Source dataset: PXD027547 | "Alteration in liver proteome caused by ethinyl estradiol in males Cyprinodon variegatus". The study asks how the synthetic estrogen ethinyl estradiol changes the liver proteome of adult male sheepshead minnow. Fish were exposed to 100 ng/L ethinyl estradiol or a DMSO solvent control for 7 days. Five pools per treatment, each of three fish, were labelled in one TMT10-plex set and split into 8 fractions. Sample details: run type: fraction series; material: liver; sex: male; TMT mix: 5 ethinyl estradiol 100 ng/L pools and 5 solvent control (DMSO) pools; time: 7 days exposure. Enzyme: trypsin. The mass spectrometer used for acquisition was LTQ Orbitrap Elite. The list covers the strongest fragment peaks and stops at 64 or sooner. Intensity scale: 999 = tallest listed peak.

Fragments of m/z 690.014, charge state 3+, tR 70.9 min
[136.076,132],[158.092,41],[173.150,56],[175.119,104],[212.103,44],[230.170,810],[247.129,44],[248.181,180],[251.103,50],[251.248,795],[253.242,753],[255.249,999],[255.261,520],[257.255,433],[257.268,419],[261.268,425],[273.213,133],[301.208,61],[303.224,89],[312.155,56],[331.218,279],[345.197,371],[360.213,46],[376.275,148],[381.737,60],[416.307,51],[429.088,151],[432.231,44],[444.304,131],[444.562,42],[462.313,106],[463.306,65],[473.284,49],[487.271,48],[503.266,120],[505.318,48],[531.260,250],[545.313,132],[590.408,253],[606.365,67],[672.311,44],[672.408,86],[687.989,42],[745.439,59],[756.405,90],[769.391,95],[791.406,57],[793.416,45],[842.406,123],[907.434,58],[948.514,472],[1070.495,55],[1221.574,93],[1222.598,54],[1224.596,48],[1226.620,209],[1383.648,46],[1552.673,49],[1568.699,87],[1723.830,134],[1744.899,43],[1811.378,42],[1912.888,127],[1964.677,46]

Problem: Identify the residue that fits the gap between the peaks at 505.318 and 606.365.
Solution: The residue matching the gap of 101.047 is threonine (T), residue mass 101.048.

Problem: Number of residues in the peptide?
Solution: 14 residues in total.

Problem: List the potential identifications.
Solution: (tmt)-N(deam)GEPVDYDGERTEK(tmt) - 0.99

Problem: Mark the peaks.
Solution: 136.076 Y immonium | 230.170 cleaved tag | 312.155 internal-PVD | 345.197 b1 | 376.275 y1 | 381.737 y4^2 | 503.266 a3 | 505.318 y2 | 531.260 b3 | 606.365 y3 | 745.439 y4-NH3 | 769.391 y11^2 | 842.406 b6 | 1226.620 y8 | 1723.830 y13

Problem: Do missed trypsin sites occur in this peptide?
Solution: 1; cleavage was missed after R11.

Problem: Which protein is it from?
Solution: Protein disulfide-isomerase A4 (A0A3Q2CL01), residues 137 to 150.

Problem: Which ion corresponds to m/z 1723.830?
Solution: The m/z 1723.830 peak is y13, meaning the last 13 residues (GEPVDYDGERTEK), charge 1+.